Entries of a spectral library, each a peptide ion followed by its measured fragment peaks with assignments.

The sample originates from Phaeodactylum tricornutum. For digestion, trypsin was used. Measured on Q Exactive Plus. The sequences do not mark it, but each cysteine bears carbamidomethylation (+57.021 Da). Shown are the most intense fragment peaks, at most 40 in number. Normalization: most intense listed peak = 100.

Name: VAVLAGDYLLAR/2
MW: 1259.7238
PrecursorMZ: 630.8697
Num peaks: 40
87.06 11
101.07 6
102.06 8
120.08 44
129.10 24
130.09 7
136.08 23 imm. Y
143.12 38 a2
147.11 10
157.13 10 internal LA-CO
159.09 12
171.11 97 b2
173.13 15
175.12 39 y1
185.13 12 internal LA
185.16 30 internal VL-CO
197.13 8
201.12 23
213.16 18 internal VL
225.16 23
229.12 8
235.11 8
242.15 10 internal LAG
270.18 57 b3
284.20 22 internal AVL
288.20 9
355.23 15 internal AVLA
359.24 6 y3
582.34 16
635.38 43 y5
697.36 12
750.41 9 y6
807.43 73 y7
860.43 12
878.47 100 y8
947.46 11
991.55 63 y9
1061.51 11
1090.62 15 y10
1148.54 12
Probability: 99%

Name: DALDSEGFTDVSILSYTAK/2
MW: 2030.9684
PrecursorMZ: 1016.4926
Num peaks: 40
143.12 17
147.11 22 y1
159.08 45 a2
159.09 22
175.12 52
183.15 22
187.07 75 b2
201.12 30 y2-NH3
211.14 21
217.08 20 internal SE
218.15 23 y2
229.12 25 internal LD
300.15 47 b3
314.09 16
319.20 39 y3
364.15 16
385.25 16
415.18 22 b4
417.22 100
482.26 36 y4
499.30 18
553.30 20
569.29 54 y5
682.38 50 y6
740.44 23
839.51 26
882.49 38 y8
883.50 43
952.59 16
982.56 19
999.44 91
1096.58 21 y10
1097.58 23 y10 M+1
1197.64 33 y11
1198.64 55
1345.70 22
1401.72 27 y13
1402.73 51
1618.80 20
1733.82 18
Probability: 99%

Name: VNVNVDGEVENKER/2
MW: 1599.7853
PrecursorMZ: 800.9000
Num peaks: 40
120.08 2
129.10 11
136.08 3
143.12 3
169.10 10
175.12 14 y1
186.12 22 a2
197.09 12 b2-NH3
200.10 2
214.12 100 b2
244.09 2 internal EN
268.17 6
304.16 3 y2
313.19 18 b3
328.16 7 internal NVN
365.18 3
382.21 3
410.20 10 b4-NH3
427.23 16 b4
432.25 3 y3
438.20 3
480.74 2 y8++
546.30 4 y4
644.81 4 y11++
675.34 10 y5
694.34 7 y12++
751.86 6
757.35 2
774.42 12 y6
775.41 3
792.89 3
960.47 36 y8
1025.51 3
1057.50 3 y9-H2O
1058.48 7 y9-NH3
1075.50 52 y9
1174.57 17 y10
1271.59 3 y11-NH3
1288.61 27 y11
1387.68 8 y12
Probability: 99%

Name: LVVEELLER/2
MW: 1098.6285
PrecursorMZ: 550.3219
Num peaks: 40
84.04 4 imm. E-H2O
84.08 3
86.10 100 imm. L/I
87.06 2
101.07 4
102.06 4 imm. E
110.07 4
120.08 14
129.10 5
136.08 14
147.11 3
157.13 14
171.15 3
175.12 20 y1
185.13 6
185.16 58 a2
187.14 3
201.12 8 internal VE-CO
207.11 3
213.16 31 b2
215.14 3 internal EL-CO
229.12 7 internal VE
230.08 4
235.11 3
243.13 3 internal EL
304.16 4 y2
358.16 4 internal VEE
400.22 2 y3-NH3
417.24 4 y3
461.25 6
471.24 2 internal VEEL
530.33 10 y4
633.29 8
643.41 2
659.37 20 y5
746.38 4
770.40 3 y6-H2O
788.41 26 y6
887.48 55 y7
986.55 5 y8
Probability: 99%